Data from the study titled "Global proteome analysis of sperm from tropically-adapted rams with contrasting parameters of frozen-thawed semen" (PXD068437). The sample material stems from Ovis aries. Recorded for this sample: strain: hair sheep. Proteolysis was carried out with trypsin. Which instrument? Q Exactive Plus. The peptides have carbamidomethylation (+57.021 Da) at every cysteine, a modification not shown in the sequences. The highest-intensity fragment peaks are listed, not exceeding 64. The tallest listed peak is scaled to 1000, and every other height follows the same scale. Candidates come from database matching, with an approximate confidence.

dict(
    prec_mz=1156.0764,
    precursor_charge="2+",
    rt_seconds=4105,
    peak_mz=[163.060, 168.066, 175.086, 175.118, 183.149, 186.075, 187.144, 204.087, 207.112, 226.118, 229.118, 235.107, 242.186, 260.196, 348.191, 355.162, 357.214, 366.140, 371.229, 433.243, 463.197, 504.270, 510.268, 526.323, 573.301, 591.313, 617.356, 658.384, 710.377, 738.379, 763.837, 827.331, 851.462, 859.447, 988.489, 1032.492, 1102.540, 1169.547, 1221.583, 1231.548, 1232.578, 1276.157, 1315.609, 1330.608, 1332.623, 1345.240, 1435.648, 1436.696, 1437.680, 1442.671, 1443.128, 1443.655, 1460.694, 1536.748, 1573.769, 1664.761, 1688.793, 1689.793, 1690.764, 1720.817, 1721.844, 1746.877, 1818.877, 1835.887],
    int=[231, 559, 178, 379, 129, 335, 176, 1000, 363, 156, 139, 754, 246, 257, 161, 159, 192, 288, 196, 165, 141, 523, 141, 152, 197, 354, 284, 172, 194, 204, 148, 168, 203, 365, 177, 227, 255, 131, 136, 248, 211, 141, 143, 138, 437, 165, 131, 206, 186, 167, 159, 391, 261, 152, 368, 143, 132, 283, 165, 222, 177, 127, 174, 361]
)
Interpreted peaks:
y2 +LK	260.196
y4 +DE	504.270
y5 +I	617.356
y8 +GNA	859.447
y9 +E	988.489
y10 +N	1102.540
y12 +TE	1332.623
y13 +Q	1460.694
y14 +L	1573.769
y15 +F	1720.817
y16 +D	1835.887
b2 +AY	235.107
b3 +L	348.191
b5 +KD	591.313
b6 +F	738.379
b7 +L	851.462
y2-H2O	242.186
y3-H2O	371.229
y12-NH3	1315.609
y13-H2O	1442.671
y13-NH3	1443.655
b5-H2O	573.301
b12-NH3	1435.648
a2	207.112
ID internal	229.118
LKD internal	357.214
Putative peptide: AYLKDFLQTENEGNAIDELK (high, 99%)
Elemental formula: C102H159N25O36
Precursor mass error: +0.1 ppm
Share of listed intensity explained: 47%
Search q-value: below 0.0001
Species: Ovis aries